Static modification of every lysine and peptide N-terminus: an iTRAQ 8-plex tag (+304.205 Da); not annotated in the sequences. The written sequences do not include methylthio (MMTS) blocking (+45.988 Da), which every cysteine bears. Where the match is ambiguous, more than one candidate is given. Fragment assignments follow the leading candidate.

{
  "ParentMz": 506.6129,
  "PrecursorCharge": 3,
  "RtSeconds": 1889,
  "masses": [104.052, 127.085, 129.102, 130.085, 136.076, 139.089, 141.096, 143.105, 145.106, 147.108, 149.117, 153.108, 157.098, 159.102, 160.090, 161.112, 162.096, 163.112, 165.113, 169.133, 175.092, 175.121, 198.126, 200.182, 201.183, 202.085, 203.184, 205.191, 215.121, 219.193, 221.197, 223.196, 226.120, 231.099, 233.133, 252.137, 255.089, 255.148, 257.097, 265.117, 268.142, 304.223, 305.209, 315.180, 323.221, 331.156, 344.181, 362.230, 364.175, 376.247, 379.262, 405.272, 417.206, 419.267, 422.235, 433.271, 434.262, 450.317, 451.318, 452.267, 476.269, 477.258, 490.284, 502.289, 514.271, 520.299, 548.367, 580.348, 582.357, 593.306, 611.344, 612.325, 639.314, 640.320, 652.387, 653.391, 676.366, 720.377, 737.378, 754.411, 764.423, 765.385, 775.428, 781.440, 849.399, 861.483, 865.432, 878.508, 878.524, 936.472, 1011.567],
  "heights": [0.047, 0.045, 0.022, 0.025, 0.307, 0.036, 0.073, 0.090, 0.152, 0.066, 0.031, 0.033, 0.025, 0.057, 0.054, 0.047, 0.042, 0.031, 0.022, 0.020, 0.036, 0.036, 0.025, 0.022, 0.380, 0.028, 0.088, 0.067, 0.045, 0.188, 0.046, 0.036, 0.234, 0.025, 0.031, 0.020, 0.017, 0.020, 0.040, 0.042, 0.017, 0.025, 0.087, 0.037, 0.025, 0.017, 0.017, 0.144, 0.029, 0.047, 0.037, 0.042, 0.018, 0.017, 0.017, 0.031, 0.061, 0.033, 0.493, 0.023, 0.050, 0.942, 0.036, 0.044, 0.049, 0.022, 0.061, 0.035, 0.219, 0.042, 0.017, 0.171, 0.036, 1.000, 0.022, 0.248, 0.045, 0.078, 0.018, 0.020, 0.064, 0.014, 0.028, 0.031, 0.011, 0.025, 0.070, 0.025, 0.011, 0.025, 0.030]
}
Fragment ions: 104.052: imm. M, 136.076: imm. Y, 305.209: tag ion, 362.230: b1, 451.318: y1, 477.258: b2, 582.357: y2, 612.325: a3, 640.320: b3, 653.391: y3, 737.378: b4, 764.423: y4-NH3, 781.440: y4, 861.483: y5-NH3, 865.432: b5, 878.508: y5, 936.472: b6
Best candidate: GDYPQAMK
Match confidence: almost certain, 99%
Other contenders: none in contention
Formula: C53[13C]14H108N16[15N]2O19S
Precursor mass error: -0.0 ppm
Backbone bonds with an ion: 7 of 7
Precursor neutral mass: 1516.817 Da

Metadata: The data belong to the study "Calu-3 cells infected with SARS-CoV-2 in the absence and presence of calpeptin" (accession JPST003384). The sample was prepared from Homo sapiens. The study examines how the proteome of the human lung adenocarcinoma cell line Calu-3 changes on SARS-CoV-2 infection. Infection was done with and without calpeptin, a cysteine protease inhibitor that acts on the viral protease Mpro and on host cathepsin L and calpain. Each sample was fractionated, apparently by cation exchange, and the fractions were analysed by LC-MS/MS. Conditions of this sample: strain: Calu-3; material: cells. The enzyme used for digestion was trypsin. Run on TripleTOF 5600.